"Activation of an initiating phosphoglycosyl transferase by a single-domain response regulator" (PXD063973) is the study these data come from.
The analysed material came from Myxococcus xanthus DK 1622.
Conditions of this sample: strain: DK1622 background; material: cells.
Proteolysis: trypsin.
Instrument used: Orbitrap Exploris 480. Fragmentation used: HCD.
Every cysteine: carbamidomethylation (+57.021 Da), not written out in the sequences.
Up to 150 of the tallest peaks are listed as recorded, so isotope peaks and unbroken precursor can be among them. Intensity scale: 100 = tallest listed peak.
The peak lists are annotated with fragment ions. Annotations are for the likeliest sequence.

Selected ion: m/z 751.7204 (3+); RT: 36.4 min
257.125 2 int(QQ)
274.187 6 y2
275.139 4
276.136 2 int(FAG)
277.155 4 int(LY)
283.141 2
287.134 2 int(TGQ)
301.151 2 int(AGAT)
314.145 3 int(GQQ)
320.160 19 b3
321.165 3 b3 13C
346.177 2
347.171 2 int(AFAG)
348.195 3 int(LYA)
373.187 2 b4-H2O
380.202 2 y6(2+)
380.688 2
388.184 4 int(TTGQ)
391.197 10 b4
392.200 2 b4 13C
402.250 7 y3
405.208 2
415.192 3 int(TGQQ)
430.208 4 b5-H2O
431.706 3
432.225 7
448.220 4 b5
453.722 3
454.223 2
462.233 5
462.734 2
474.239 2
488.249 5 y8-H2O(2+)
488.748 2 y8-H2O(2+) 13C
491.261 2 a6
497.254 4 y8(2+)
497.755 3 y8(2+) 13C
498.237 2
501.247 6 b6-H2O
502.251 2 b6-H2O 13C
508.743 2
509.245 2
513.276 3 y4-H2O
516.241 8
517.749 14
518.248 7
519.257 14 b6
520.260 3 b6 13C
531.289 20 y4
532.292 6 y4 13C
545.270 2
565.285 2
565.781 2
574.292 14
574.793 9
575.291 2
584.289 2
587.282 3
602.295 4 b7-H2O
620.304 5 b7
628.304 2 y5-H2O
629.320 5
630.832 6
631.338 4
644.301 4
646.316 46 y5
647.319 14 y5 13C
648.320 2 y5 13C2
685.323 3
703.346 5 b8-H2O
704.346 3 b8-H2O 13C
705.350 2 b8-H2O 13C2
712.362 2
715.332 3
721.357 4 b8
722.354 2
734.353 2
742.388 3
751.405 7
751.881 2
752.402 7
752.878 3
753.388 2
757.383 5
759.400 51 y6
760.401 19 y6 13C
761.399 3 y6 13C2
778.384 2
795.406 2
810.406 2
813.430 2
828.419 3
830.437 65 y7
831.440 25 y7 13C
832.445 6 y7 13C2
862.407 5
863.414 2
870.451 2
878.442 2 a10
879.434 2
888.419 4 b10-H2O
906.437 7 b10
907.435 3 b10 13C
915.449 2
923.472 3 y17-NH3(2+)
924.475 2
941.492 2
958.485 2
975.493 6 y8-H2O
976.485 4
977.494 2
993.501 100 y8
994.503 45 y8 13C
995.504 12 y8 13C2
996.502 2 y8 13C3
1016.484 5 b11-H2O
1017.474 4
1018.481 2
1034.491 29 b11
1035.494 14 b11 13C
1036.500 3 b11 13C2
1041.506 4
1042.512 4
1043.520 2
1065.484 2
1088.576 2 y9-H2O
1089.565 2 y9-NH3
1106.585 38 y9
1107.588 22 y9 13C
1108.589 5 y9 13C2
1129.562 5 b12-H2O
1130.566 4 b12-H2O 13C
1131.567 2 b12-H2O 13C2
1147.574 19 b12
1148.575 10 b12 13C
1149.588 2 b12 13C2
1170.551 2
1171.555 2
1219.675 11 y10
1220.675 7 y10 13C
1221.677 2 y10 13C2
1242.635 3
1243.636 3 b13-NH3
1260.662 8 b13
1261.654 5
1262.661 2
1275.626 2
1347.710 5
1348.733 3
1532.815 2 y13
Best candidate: TAFAGATTGQQLLYALDEQVR
Match probability: 99%
Formula: C99H157N27O33 | Monoisotopic mass: 2252.1437 Da | Mass error: -1.9 ppm | Protein's organism: Myxococcus xanthus